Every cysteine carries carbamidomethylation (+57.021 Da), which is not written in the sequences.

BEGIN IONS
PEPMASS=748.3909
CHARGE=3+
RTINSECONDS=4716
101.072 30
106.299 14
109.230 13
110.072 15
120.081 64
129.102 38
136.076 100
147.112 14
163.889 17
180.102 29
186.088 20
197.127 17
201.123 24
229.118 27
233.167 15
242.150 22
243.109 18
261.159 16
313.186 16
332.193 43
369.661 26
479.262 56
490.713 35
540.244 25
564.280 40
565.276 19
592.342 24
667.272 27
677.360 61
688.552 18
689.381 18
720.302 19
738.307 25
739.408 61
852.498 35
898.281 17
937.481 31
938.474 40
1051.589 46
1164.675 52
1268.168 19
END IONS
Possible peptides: {"IM[+15.9949]DGSFANQVLAQIFLFGQK": 0.99}
Error: +2.3 ppm; Explained intensity: 46%; Residues whose order the peaks leave open: I1-F6, N8-V10, A12-Q13, G18-Q19
Annotated peaks: {"imm. Q": 101.072, "imm. F": 120.081, "y1-H2O": 129.102, "y1": 147.112, "b2-CH4SO": 197.127, "int(LAQ)": 313.186, "y3": 332.193, "y4": 479.262, "y5": 592.342, "b6": 667.272, "b7-H2O": 720.302, "b7": 738.307, "y6": 739.408, "y7": 852.498, "y9": 1051.589, "y10": 1164.675}

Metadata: The digestion used trypsin.